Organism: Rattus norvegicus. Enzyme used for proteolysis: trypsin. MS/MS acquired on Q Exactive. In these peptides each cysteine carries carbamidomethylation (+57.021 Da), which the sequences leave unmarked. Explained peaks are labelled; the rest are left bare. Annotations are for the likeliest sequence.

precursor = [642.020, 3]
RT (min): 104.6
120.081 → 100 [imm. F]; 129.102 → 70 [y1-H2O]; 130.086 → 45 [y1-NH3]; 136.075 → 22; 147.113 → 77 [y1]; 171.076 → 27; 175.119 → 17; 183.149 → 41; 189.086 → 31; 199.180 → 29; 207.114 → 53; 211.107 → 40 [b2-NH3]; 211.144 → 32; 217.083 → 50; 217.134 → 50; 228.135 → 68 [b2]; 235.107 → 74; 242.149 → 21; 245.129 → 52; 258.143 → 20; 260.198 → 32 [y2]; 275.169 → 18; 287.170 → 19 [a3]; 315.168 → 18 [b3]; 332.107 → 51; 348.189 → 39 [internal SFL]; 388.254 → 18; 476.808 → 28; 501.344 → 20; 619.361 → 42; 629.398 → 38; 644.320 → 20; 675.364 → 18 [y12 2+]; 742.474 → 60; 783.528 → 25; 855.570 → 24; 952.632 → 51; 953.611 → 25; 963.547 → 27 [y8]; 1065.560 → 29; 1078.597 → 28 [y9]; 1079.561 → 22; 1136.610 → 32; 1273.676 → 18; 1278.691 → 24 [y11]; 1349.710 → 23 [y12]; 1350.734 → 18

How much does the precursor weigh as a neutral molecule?
1923.038 Da, obtained as 3 × (m/z − 1.00728).

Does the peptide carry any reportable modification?
Negative.

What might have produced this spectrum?
VQSFLASLDGEKLEFLK
Probability: 99%